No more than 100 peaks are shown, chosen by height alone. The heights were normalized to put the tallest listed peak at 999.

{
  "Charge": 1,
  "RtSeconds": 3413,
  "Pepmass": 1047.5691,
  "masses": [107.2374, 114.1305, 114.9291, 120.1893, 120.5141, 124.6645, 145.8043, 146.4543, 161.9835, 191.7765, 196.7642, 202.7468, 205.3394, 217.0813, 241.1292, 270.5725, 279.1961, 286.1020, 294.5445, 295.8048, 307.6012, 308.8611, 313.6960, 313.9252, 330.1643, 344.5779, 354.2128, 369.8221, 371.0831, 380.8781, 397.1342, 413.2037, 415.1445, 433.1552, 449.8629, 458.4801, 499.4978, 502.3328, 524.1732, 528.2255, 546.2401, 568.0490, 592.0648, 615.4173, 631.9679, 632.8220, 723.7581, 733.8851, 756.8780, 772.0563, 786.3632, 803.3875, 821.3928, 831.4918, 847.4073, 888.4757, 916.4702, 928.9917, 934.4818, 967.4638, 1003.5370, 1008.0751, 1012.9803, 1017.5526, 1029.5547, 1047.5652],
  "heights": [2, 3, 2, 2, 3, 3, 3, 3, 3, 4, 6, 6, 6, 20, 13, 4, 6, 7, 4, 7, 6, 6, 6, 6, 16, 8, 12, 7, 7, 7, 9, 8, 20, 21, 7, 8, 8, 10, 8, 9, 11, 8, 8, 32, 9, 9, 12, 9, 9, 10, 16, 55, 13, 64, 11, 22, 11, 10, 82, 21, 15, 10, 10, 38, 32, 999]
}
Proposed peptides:
- SESELTRLL [99%]
Modified residues: none
Mass error: +1.0 ppm
Cleavages seen: 5 of 8
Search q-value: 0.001
Precursor neutral mass: 1046.562 Da
Order not fixed by the main ion series: S1-E2, S3-E4, T6-R7
Ions assigned:
- 502.3328: y4+
- 615.4173: y5+
- 831.4918: y7+
- 217.0813: b2+
- 433.1552: b4+
- 546.2401: b5+
- 803.3875: b7+
- 916.4702: b8+
- 415.1445: b4-H2O+
- 528.2255: b5-H2O+
- 786.3632: b7-NH3+
- 888.4757: a8+
- 1029.5547: precursor-H2O+
- 1047.5652: precursor+
- 330.1643: SEL internal

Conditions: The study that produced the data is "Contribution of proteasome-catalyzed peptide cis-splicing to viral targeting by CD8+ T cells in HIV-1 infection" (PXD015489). Sample origin: Homo sapiens. Cells lysed, HLA-I complexes immunoprecipitated with W6/32, peptides acid-eluted, RP-HPLC fractionated (odd/even pools without beta2-microglobulin), label-free LC-MS/MS on Orbitrap Fusion Lumos with de novo sequencing. The sample: strain: C8166; material: T cell line cells; treatment: HIV-1 IIIB infection; extract: HLA class I-bound peptides (W6/32 immunoprecipitation). No protease was used to prepare these peptides. Run on Orbitrap Fusion Lumos.